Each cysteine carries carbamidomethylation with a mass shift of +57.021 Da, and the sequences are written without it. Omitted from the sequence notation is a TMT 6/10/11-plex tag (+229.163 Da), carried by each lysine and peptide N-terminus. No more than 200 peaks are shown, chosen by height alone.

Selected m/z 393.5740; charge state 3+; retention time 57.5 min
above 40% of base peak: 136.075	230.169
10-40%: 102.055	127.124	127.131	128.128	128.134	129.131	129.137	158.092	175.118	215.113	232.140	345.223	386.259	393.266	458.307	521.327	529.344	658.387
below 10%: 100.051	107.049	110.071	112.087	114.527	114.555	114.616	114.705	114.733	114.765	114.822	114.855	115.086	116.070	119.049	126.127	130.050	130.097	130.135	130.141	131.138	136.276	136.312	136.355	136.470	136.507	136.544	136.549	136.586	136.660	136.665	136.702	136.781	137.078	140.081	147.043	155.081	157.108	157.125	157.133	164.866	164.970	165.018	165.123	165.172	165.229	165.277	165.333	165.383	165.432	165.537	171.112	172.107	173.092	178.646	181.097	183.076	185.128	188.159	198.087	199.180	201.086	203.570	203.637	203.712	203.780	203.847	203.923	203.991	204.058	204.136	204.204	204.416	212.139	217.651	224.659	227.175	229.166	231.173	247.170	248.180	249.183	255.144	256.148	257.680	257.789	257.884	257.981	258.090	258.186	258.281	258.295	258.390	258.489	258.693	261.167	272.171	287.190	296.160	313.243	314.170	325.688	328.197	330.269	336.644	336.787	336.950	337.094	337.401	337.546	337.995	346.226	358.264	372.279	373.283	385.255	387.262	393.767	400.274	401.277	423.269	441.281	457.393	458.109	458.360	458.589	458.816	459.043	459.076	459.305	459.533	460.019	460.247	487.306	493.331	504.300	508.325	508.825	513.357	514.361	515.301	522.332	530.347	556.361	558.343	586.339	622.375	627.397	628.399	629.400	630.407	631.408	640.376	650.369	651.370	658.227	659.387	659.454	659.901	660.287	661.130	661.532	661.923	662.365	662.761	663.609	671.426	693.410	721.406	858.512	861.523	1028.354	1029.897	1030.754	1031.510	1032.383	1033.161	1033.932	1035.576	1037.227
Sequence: GLSYLLAGR
Posterior probability: 75%
Other contenders: GLSYLALGR (prob. 15%)
Peaks accounted for (top candidate): 175.12 y1; 232.14 y2; 529.34 y5; 287.19 b1; 400.27 b2; 487.31 b3; 650.37 b4; 157.11 y1-H2O; 158.09 y1-NH3; 215.11 y2-NH3; 372.28 a2; 622.38 a4; 112.09 imm. R-NH3; 136.08 imm. Y; 230.17 tag ion; 126.13 reporter; 127.12 reporter; 127.13 reporter; 128.13 reporter; 128.13 reporter; 129.13 reporter; 129.14 reporter; 130.14 reporter; 130.14 reporter; 131.14 reporter; 231.17 tag ion iso1; 530.35 y5 iso1; 651.37 b4 iso1

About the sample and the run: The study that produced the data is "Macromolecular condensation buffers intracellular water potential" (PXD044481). Organism of origin: Mus musculus. Conditions of this sample: material: primary lung fibroblasts; tmt channels: control, hypoosmotic, hyperosmotic, low temperature, high temperature (duplicates) mixed in one run. The protease used was trypsin. The peptide ions were fragmented by HCD; the mass spectrometer was Q Exactive.